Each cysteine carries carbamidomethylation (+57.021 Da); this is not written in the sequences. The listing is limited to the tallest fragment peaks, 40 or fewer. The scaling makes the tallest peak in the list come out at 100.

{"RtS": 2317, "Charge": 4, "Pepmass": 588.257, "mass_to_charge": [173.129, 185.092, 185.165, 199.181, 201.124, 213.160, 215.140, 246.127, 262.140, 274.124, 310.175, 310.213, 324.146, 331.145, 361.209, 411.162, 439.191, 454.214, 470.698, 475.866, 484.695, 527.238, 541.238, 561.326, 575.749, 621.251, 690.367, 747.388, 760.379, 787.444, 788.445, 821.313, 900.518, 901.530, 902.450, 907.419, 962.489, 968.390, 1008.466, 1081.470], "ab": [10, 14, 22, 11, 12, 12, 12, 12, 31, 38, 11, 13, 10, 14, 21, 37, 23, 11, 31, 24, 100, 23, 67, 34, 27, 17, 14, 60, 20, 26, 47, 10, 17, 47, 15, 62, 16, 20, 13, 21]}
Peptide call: HWHEACFLCTTCGESLVDK, firm
Theoretical neutral mass: 2348.9977 Da
Explained intensity: 63%
Backbone bonds with an ion: 13 of 18
From protein: Four and a half LIM domains protein 2 (PSYICH_LOCUS9701, A0A9P0GF47)
Residues: 202-220
Organism: Psylliodes chrysocephalus
Observed mass: 2348.999 Da
Residues whose order the peaks leave open: H1-W2, H3-A5, S15-L16, D18-K19
Fragment annotation: b7^2+ at 484.695 | b8^2+ at 541.238 | y8 at 907.419 | y7 at 747.388 | int. LC at 274.124 | b6^2+ at 411.162 | y5 at 561.326 | y2 at 262.140 | int. LV-CO at 185.165 | b8 at 1081.470 | y3 at 361.209 | b7 at 968.390 | b9^2+ at 621.251 | y6 at 690.367 | b5^2+ at 331.145 | y9 at 1008.466 | int. LC-CO at 246.127 | int. SL at 201.124 | int. LV at 213.160 | y8^2+ at 454.214 | b2 at 324.146 | int. SL-CO at 173.129 | b6 at 821.313

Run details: The biological source of the sample is Psylliodes chrysocephalus. Conditions of this sample: material: whole body, adult females (pool of 4). Digestion was done with trypsin. Run on Q Exactive, fragmented with HCD.